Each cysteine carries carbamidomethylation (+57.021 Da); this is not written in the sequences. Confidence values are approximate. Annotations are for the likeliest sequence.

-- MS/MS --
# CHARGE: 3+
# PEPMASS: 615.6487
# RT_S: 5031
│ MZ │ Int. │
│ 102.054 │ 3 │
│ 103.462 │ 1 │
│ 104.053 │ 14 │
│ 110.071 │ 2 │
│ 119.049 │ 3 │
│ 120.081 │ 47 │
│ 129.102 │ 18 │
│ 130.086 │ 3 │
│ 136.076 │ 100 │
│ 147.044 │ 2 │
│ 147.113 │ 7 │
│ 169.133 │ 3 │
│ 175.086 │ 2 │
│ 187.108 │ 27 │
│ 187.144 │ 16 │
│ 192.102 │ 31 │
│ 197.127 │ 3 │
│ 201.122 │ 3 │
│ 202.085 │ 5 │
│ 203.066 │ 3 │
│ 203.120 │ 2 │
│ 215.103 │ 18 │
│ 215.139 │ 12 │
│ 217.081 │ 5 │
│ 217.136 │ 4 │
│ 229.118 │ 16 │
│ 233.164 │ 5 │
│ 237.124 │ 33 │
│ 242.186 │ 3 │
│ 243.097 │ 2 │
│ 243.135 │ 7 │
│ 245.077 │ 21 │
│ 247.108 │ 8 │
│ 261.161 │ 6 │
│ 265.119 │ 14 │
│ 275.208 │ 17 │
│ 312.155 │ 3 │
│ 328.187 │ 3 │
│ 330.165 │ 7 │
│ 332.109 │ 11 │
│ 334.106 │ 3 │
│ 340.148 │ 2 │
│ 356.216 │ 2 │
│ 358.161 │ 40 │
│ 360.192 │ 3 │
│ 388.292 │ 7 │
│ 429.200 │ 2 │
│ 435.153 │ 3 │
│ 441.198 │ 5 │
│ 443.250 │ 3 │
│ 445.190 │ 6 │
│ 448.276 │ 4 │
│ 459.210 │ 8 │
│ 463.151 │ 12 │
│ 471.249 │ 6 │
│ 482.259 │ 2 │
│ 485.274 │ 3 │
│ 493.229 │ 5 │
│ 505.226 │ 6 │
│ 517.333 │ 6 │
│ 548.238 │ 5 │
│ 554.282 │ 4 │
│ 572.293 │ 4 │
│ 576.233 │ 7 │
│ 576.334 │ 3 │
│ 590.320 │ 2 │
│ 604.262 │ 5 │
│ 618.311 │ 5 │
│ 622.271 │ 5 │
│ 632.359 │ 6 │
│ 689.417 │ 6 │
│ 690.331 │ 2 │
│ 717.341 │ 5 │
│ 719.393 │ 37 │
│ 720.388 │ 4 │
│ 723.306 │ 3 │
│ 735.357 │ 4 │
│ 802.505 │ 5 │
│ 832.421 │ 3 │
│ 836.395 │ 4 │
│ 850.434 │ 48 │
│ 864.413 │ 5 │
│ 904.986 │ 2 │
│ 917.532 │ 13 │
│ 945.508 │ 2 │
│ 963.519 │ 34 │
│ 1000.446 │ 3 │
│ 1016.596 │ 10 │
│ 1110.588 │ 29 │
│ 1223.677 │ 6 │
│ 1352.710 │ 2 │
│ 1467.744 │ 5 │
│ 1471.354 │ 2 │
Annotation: 147.113 [y1] | 275.208 [y2] | 388.292 [y3] | 517.333 [y4] | 632.359 [y5] | 719.393 [y6] | 850.434 [y7] | 963.519 [y8] | 482.259 [y8++] | 1110.588 [y9] | 1223.677 [y10] | 1352.710 [y11] | 1467.744 [y12] | 265.119 [b2] | 493.229 [b4] | 622.271 [b5] | 735.357 [b6] | 129.102 [y1-H2O] | 130.086 [y1-NH3] | 832.421 [y7-H2O] | 945.508 [y8-H2O] | 247.108 [b2-H2O] | 360.192 [b3-H2O] | 604.262 [b5-H2O] | 717.341 [b6-H2O] | 864.413 [b7-H2O] | 237.124 [a2] | 187.144 [internal TL-CO] | 197.127 [internal TL-H2O] | 201.122 [internal LD-CO] | 203.066 [internal SD] | 215.139 [internal TL] | 217.081 [internal DE-CO] | 229.118 [internal LD] | 233.164 [internal LF-CO] | 242.186 [internal IK] | 243.135 [internal EL] | 245.077 [internal DE] | 261.161 [internal LF] | 312.155 [internal TLD-H2O] | 330.165 [internal TLD] | 332.109 [internal SDE] | 334.106 [internal MSD] | 340.148 [internal LDE-H2O] | 358.161 [internal LDE] | 445.190 [internal SDEI] | 459.210 [internal TLDE] | 463.151 [internal MSDE] | 505.226 [internal DELF] | 102.054 [immonium E] | 104.053 [immonium M] | 120.081 [immonium F] | 136.076 [immonium Y]
Call: YTLDELFLMSDEIKK - very strong
Mods: none | Calculated mass: 1843.9278 Da | Precursor mass error: -1.9 ppm | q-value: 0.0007 | Observed mass: 1843.924 Da

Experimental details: Recorded for this sample: organism: Blastocrithidia nonstop; strain: p57; material: cells; extract: tryptic peptides (FASP). For digestion, trypsin was used. Measured on LTQ Orbitrap Elite (HCD).